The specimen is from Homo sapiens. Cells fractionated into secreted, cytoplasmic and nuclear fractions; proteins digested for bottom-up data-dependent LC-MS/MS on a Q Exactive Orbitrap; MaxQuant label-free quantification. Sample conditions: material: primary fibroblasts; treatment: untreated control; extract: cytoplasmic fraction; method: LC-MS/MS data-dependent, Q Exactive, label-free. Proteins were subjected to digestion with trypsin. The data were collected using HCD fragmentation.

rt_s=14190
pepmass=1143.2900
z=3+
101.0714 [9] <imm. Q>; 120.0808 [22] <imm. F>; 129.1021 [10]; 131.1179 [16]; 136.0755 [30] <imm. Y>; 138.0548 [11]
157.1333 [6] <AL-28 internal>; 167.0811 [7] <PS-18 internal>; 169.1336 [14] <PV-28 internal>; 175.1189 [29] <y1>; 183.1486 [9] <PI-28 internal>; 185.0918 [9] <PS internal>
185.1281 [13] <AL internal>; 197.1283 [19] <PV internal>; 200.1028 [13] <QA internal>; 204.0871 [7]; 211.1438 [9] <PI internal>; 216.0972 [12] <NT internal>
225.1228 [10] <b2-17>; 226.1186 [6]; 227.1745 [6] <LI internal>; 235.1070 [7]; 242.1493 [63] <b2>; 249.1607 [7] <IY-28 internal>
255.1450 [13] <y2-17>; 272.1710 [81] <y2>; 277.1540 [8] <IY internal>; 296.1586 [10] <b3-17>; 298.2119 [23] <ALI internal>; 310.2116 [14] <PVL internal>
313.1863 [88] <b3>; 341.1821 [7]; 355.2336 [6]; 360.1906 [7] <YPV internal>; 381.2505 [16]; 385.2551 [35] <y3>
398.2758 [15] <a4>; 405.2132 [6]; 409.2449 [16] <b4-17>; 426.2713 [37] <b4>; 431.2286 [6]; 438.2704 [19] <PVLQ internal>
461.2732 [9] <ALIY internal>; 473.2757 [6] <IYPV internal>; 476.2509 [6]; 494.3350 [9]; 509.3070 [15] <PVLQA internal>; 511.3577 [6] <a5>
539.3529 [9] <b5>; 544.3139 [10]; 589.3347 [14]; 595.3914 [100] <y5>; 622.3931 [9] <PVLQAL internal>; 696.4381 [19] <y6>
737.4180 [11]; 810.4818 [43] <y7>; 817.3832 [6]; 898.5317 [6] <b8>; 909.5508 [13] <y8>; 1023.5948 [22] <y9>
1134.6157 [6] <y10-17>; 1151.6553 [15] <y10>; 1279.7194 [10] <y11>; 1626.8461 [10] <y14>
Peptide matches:
1) LQALIYPVLQALDFNTPSYQQNVNTPILPR isolated at M+1 0.90
Backbone bonds with an ion: 16 of 29
Protein match: Neutral cholesterol ester hydrolase 1 (NCEH1, Q6PIU2)
Protein positions: 216-245
Observed mass: 3426.848 Da (M+1 peak)